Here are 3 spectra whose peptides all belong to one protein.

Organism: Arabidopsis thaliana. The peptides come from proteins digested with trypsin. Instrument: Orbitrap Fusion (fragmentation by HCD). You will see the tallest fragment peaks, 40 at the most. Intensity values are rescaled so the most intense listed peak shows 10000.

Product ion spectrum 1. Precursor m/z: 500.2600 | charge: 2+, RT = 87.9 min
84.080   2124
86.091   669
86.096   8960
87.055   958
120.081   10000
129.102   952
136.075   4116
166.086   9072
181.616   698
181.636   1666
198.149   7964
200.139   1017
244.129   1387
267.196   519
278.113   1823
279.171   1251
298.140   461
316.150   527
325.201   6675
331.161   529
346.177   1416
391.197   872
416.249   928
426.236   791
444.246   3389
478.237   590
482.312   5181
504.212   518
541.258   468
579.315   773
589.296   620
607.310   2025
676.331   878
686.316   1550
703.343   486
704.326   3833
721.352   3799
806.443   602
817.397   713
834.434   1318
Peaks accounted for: 166.086: y_1 +F, 279.171: y_2 +L, 244.129: b_2 +KD, 331.161: b_3 +S, 444.246: b_4 +I, 607.310: b_5 +Y, 721.352: b_6 +N, 834.434: b_7 +L, 426.236: b_4-H2O, 589.296: b_5-H2O, 703.343: b_6-H2O, 704.326: b_6-NH3, 416.249: a_4, 579.315: a_5, 806.443: a_7, 278.113: int(YN), 298.140: int(DSI-H2O), 316.150: int(DSI), 391.197: int(IYN), 84.080: immonium K-NH3, 86.096: immonium L/I, 87.055: immonium N, 120.081: immonium F, 136.075: immonium Y
Rank 1: KDSIYNLF, probability 0.99

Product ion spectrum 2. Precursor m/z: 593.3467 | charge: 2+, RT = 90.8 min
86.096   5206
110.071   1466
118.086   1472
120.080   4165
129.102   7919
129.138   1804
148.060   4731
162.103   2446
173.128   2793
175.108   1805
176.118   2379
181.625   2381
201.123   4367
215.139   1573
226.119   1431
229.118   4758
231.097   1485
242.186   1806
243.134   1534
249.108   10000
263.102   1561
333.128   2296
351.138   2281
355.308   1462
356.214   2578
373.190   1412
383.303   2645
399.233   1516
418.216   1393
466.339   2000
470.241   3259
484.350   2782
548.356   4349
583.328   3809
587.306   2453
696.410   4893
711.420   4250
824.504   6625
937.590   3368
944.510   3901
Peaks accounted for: 148.060: y_1 +E, 249.108: y_2 +T, 944.510: y_8, 242.186: b_2 +KL, 711.420: b_6, 356.214: b_6(2+), 824.504: b_7 +I, 937.590: b_8 +I, 231.097: y_2-H2O, 373.190: int(PFQ), 470.241: int(PPFQ), 583.328: int(PPFQI), 696.410: int(PPFQII), 86.096: immonium L/I, 120.080: immonium F
Rank 1: KLPPFQIITE, probability 0.99

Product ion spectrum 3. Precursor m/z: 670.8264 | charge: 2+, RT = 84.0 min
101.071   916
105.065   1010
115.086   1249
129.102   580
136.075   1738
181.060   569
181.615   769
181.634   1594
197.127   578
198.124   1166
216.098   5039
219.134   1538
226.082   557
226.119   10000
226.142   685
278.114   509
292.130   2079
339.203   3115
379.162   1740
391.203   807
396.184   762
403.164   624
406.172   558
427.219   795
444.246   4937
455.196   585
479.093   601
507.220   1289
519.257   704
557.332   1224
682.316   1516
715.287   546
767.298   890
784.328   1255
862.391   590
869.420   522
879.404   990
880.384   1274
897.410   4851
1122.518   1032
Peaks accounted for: 219.134: y_2 +IS, 444.246: y_4 +PQ, 557.332: y_5 +L, 216.098: b_2 +SQ, 379.162: b_3 +Y, 507.220: b_4 +Q, 784.328: b_6 +YN, 897.410: b_7 +L, 1122.518: b_9 +PQ, 427.219: y_4-NH3, 767.298: b_6-NH3, 879.404: b_7-H2O, 880.384: b_7-NH3, 869.420: a_7, 198.124: int(PQ-CO), 226.119: int(PQ), 278.114: int(YN), 292.130: int(QY), 339.203: int(LPQ), 406.172: int(QYN), 455.196: int(YQY), 519.257: int(QYNL), 101.071: immonium Q, 136.075: immonium Y
Rank 1: SQYQYNLPQIS, probability 0.99

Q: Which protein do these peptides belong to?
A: Protein TIC 214 (TIC214, P56785).